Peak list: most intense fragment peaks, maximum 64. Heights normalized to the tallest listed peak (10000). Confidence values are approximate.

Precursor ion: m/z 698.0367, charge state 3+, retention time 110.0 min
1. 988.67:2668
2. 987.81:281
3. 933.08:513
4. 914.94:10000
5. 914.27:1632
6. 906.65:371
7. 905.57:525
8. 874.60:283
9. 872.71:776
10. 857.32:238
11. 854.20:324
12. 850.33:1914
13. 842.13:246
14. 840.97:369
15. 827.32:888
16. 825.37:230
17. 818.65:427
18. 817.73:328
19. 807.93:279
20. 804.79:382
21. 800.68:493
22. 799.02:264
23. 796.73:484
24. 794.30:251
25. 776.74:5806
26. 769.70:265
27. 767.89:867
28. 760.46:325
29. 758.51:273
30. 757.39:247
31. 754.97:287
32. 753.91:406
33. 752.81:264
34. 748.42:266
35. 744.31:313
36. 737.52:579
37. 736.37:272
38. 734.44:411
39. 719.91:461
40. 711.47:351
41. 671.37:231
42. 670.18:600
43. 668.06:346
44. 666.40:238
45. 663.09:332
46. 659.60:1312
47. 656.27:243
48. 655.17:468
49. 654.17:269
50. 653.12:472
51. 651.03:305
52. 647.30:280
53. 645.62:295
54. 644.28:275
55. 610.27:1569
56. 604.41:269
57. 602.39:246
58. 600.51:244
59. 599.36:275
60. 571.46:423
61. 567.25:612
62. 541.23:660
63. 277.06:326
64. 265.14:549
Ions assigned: y2 +FV = 265.14 | y4 +FE = 541.23 | b5 = 599.36 | b7 +PE = 825.37 | b14²⁺ = 776.74 | b15²⁺ +F = 850.33 | b16²⁺ +E = 914.94 | b16³⁺ = 610.27 | b14-NH3²⁺ or b14-H2O²⁺ = 767.89
Likeliest peptide: DIVRDPESKTPSLIFEFV [very high]
Mods: none
Elemental formula: C96H150N22O30
Mass error: -0.3 ppm
Share of listed intensity explained: 47%
Bond coverage: 5 of 17
Source protein: Casein kinase II subunit alpha (cka1, P40231)
Position in protein: 103-120
Protein's organism: Schizosaccharomyces pombe
Stretches of unproven order: D1-D5, P6-E7, S8-I14, F17-V18

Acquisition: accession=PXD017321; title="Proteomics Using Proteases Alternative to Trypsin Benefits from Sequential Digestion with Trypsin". This sample is of Schizosaccharomyces pombe OY26 origin. Sample conditions: strain: oy26; material: whole cell lysate; extract: in-gel digest with AspN. For digestion, Asp-N was used. Instrument = LTQ Orbitrap Elite; fragmentation = CID. Fragment m/z values are accurate only to about 0.5.